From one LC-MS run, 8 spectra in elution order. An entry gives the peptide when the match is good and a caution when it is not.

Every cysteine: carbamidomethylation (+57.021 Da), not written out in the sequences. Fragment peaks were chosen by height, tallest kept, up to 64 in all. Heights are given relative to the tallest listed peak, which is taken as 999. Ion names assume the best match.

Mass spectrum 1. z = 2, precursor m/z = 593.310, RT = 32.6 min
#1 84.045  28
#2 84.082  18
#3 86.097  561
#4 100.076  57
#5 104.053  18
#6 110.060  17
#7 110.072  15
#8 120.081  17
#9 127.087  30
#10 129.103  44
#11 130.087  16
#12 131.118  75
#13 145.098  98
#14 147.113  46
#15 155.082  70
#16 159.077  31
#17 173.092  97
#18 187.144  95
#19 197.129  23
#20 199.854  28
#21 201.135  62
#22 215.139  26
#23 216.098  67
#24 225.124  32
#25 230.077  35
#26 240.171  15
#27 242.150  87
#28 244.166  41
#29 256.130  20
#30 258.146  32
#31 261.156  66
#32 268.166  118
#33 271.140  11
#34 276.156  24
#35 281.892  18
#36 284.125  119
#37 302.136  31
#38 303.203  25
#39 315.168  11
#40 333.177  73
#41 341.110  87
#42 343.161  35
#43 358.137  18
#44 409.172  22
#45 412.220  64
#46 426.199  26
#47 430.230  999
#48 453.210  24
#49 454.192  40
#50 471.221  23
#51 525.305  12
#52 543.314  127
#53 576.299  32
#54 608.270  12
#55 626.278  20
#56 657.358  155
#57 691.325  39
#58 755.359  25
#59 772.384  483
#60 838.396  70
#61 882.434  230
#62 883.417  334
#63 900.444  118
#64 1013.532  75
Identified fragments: 147.113 = y1, 276.156 = y2, 333.177 = y3, 430.230 = y4, 543.314 = y5, 657.358 = y6, 772.384 = y7, 900.444 = y8, 1013.532 = y9, 173.092 = b2, 129.103 = y1-H2O, 130.087 = y1-NH3, 258.146 = y2-H2O, 315.168 = y3-H2O, 412.220 = y4-H2O, 525.305 = y5-H2O, 755.359 = y7-NH3, 882.434 = y8-H2O, 883.417 = y8-NH3, 155.082 = b2-H2O, 268.166 = b3-H2O, 626.278 = b6-NH3, 145.098 = a2, 187.144 = int TL-CO, 197.129 = int TL-H2O, 215.139 = int TL, 230.077 = int N(+0.98)N, 242.150 = int LQ, 284.125 = int PGE, 343.161 = int N(+0.98)NL, 358.137 = int QN(+0.98)N, 471.221 = int LQN(+0.98)N, 84.045 = immonium E-H2O, 84.082 = immonium K-NH3, 86.097 = immonium L/I
Best candidate: ATLQN(+0.98)NLPGEK - 98%

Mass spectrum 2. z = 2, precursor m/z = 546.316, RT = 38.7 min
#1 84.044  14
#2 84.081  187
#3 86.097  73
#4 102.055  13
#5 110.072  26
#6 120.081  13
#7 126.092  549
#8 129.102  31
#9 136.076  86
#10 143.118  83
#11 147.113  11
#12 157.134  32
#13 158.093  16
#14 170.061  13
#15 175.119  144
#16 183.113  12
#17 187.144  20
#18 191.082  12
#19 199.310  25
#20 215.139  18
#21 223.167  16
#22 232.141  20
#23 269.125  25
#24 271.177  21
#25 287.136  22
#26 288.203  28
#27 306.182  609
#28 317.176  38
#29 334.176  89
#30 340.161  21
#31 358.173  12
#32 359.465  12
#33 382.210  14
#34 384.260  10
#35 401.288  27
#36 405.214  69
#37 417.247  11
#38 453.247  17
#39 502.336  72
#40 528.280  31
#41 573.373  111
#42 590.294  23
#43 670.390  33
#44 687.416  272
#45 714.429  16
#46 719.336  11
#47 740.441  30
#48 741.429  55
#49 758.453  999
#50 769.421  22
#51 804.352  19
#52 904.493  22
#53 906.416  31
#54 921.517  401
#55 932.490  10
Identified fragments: 175.119 = y1, 288.203 = y2, 401.288 = y3, 502.336 = y4, 573.373 = y5, 687.416 = y6, 758.453 = y7, 921.517 = y8, 334.176 = b2, 405.214 = b3, 590.294 = b5, 158.093 = y1-NH3, 271.177 = y2-NH3, 384.260 = y3-NH3, 670.390 = y6-NH3, 740.441 = y7-H2O, 741.429 = y7-NH3, 904.493 = y8-NH3, 287.136 = b5-NH3²⁺, 143.118 = a1, 306.182 = a2, 187.144 = int TL-CO, 215.139 = int TL, 358.173 = int ANAT, 86.097 = immonium L/I, 126.092 = immonium K(ac)-NH3, 136.076 = immonium Y
Best candidate: K(+42.01)YANATLLR - 85%; (+42.01)-KYANATLLR - 5%
The site of the modification is ambiguous.

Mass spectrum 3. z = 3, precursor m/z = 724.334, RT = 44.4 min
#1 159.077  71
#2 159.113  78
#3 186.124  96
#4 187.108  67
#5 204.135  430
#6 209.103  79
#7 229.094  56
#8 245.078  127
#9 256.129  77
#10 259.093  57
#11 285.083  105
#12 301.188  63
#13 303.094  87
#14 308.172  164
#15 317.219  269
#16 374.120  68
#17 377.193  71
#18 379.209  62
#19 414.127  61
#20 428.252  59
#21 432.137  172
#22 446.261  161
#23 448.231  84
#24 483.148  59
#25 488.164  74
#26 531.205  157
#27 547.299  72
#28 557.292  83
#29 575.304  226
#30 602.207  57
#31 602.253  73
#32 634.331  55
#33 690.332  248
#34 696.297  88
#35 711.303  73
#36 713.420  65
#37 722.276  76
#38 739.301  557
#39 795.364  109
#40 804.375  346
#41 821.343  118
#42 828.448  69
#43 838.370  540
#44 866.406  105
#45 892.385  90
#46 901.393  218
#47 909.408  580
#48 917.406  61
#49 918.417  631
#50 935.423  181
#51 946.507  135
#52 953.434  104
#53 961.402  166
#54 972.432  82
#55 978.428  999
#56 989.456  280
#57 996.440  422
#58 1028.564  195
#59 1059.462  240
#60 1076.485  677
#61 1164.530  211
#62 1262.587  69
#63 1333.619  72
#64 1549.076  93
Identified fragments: 204.135 = y2, 317.219 = y3, 159.113 = y3²⁺, 446.261 = y4, 575.304 = y5, 690.332 = y6, 804.375 = y7, 918.417 = y8, 989.456 = y9, 1076.485 = y10, 1262.587 = y12, 1333.619 = y13, 303.094 = b3, 432.137 = b4, 531.205 = b5, 739.301 = b7, 838.370 = b8, 909.408 = b9, 996.440 = b10, 186.124 = y2-H2O, 187.108 = y2-NH3, 428.252 = y4-H2O, 557.292 = y5-H2O, 901.393 = y8-NH3, 972.432 = y9-NH3, 1059.462 = y10-NH3, 285.083 = b3-H2O, 414.127 = b4-H2O, 978.428 = b10-H2O, 1164.530 = b12-H2O, 711.303 = a7, 159.077 = int AS, 209.103 = int AH, 229.094 = int NN, 245.078 = int DE, 259.093 = int EE, 308.172 = int VAH, 374.120 = int DEE, 379.209 = int AHVA, 488.164 = int NDEE
Best candidate: (+43.01)-GSDEVAHVASVSANNDEEIGK - 85%

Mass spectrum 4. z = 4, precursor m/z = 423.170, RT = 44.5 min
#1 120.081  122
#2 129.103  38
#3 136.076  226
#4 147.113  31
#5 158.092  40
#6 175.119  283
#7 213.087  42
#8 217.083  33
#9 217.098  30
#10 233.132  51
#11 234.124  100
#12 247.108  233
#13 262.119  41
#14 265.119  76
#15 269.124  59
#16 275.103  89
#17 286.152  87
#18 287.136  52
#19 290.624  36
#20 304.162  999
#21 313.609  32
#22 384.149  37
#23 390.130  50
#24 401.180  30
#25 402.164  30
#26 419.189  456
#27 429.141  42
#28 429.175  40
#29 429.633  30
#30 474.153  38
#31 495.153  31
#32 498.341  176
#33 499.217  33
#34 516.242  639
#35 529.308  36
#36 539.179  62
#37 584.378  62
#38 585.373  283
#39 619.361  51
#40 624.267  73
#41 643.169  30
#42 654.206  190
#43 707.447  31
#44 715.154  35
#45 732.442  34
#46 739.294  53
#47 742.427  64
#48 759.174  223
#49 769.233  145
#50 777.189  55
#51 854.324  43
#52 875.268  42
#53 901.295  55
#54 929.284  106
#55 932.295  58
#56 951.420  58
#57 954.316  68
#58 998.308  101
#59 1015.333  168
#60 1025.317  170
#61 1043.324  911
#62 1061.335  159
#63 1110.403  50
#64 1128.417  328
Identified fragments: 175.119 = y1, 304.162 = y2, 419.189 = y3, 516.242 = y4, 777.189 = b6, 1061.335 = b9, 158.092 = y1-NH3, 286.152 = y2-H2O, 287.136 = y2-NH3, 401.180 = y3-H2O, 402.164 = y3-NH3, 499.217 = y4-NH3, 275.103 = b2-H2O, 390.130 = b3-H2O, 759.174 = b6-H2O, 929.284 = b8-H2O, 1043.324 = b9-H2O, 265.119 = a2, 213.087 = int PD, 217.083 = int DT, 136.076 = immonium Y
Best candidate: EYDDTDVANLPDER + a calcium ion in place of two protons (+37.947 Da) (site open) - 40%

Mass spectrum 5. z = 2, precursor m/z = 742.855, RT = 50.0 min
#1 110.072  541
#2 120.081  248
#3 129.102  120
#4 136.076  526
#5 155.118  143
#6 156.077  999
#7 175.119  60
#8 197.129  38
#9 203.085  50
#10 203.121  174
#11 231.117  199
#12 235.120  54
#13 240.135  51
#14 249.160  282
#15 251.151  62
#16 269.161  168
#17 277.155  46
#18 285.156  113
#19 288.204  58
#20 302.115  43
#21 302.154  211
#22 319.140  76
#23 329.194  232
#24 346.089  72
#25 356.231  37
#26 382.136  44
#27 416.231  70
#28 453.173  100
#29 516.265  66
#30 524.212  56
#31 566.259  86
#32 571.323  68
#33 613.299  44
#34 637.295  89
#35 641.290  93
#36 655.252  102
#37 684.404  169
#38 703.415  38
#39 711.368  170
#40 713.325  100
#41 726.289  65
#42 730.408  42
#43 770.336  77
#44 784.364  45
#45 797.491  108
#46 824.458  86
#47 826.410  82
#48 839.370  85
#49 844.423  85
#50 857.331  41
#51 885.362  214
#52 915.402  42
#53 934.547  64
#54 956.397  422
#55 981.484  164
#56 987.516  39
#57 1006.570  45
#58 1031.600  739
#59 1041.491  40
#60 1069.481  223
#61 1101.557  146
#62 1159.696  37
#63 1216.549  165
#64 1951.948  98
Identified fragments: 156.077 = y1, 269.161 = y2, 416.231 = y3, 844.423 = y7, 981.484 = y8, 231.117 = b2, 302.154 = b3, 641.290 = b6, 770.336 = b7, 885.362 = b8, 956.397 = b9, 1069.481 = b10, 1216.549 = b11, 251.151 = y2-H2O, 826.410 = y7-H2O, 203.121 = a2, 613.299 = a6, 1041.491 = a10, 203.085 = int MA, 382.136 = int HED, 453.173 = int AHED, 110.072 = immonium H, 120.081 = immonium F
Best candidate: VMAMAHEDAIFLH - 99%

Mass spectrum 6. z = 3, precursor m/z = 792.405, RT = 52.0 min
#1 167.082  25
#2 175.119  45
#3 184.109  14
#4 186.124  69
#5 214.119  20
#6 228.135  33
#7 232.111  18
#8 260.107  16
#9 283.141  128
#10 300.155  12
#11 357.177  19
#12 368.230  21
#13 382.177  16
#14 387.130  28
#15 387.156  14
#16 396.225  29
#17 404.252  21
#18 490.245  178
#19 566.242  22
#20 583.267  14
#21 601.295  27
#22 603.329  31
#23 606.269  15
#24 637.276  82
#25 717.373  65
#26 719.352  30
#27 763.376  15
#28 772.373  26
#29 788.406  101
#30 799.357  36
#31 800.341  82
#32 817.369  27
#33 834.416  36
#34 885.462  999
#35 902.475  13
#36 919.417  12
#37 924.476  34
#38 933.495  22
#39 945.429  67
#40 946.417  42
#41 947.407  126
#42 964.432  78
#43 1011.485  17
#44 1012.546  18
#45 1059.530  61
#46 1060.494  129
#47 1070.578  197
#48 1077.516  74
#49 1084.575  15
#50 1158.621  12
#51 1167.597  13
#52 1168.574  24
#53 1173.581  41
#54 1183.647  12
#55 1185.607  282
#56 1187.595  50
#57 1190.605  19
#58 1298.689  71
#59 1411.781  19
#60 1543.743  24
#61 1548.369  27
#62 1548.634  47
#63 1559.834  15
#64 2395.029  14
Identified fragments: 175.119 = y1, 490.245 = y4, 603.329 = y5, 717.373 = y6, 788.406 = y7, 885.462 = y8, 1070.578 = y10, 1185.607 = y11, 1298.689 = y12, 1411.781 = y13, 260.107 = b2, 583.267 = b5, 817.369 = b7, 964.432 = b8, 1077.516 = b9, 1190.605 = b10, 1167.597 = y11-H2O, 1168.574 = y11-NH3, 566.242 = b5-NH3, 637.276 = b6-NH3, 799.357 = b7-H2O, 800.341 = b7-NH3, 946.417 = b8-H2O, 947.407 = b8-NH3, 1060.494 = b9-NH3, 1173.581 = b10-NH3, 232.111 = a2, 186.124 = int GK, 228.135 = int NI, 283.141 = int PAN, 382.177 = int AYF, 396.225 = int PANI
Best candidate: QMVSHAYFLIN(+0.98)GKPANIPSMR - 65%; QMVSHAYFLLN(+0.98)GKPANIPSMR - 30%
I/L variants: identical fragment masses.

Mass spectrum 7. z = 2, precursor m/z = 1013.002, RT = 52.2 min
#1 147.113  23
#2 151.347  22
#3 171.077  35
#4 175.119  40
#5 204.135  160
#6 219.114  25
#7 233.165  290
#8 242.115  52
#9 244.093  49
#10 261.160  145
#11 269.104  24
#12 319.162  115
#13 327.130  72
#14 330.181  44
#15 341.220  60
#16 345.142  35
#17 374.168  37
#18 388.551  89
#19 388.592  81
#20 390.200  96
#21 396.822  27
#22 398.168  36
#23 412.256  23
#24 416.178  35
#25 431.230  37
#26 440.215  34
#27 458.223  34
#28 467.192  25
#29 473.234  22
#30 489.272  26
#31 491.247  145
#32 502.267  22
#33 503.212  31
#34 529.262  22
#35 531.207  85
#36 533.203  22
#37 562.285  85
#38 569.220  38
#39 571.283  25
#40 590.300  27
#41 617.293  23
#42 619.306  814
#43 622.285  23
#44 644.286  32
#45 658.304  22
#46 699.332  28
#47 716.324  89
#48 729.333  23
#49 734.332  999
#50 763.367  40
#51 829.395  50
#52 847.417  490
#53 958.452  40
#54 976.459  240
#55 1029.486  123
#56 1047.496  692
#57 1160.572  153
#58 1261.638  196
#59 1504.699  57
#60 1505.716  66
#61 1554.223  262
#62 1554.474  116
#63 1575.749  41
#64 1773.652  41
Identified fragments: 147.113 = y1, 204.135 = y2, 319.162 = y3, 390.200 = y4, 491.247 = y5, 562.285 = y6, 619.306 = y7, 734.332 = y8, 847.417 = y9, 976.459 = y10, 1047.496 = y11, 1160.572 = y12, 1261.638 = y13, 1575.749 = y16, 261.160 = b2, 763.367 = b7, 473.234 = y5-H2O, 716.324 = y8-H2O, 958.452 = y10-H2O, 1029.486 = y11-H2O, 330.181 = b3-H2O, 431.230 = b4-H2O, 502.267 = b5-H2O, 617.293 = b6-NH3, 233.165 = a2, 244.093 = int NE, 327.130 = int NET-H2O, 345.142 = int NET, 374.168 = int STAN, 416.178 = int TANE, 458.223 = int NETI
Best candidate: FISTANETIAELN(+0.98)GATADGK isolated at M+1 - 90%

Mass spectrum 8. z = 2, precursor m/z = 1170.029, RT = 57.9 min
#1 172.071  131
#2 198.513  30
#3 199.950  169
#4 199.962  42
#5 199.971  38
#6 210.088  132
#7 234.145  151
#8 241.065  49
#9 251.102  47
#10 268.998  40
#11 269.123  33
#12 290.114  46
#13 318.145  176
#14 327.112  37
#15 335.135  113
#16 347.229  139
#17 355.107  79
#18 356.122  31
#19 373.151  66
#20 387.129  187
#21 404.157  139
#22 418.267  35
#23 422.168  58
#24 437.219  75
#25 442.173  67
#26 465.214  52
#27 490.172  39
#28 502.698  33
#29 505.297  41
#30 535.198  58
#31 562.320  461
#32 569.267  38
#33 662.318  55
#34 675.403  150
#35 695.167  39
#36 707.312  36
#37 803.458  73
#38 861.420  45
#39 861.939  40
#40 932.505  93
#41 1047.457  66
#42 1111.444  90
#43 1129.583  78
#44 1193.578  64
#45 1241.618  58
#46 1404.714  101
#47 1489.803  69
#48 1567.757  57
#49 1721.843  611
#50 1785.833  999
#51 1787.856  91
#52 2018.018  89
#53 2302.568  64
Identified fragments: 234.145 = y2, 347.229 = y3, 418.267 = y4, 505.297 = y5, 562.320 = y6, 675.403 = y7, 803.458 = y8, 932.505 = y9, 1193.578 = y11, 1785.833 = y16, 172.071 = b2, 335.135 = b3, 422.168 = b4, 1129.583 = y11-CH4SO, 1404.714 = y13-CH4SO, 1721.843 = y16-CH4SO, 404.157 = b4-H2O, 535.198 = b5-H2O, 251.102 = int YS, 318.145 = int PGY, 465.214 = int PGYF, 707.312 = int PGYFQN
Best candidate: GNYSMPGYFQNM(+15.99)EQIGSALSK isolated at M+1 - 99%

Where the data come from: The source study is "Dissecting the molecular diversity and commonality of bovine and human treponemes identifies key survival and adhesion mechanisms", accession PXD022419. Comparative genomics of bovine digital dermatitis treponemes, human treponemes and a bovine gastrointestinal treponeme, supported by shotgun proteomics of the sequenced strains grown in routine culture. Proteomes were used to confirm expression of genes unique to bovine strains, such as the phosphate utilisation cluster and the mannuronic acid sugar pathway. Sample details: organism: Treponema phagedenis; material: cell pellet. The protein sample was treated with trypsin for digestion. The instrument was Q Exactive.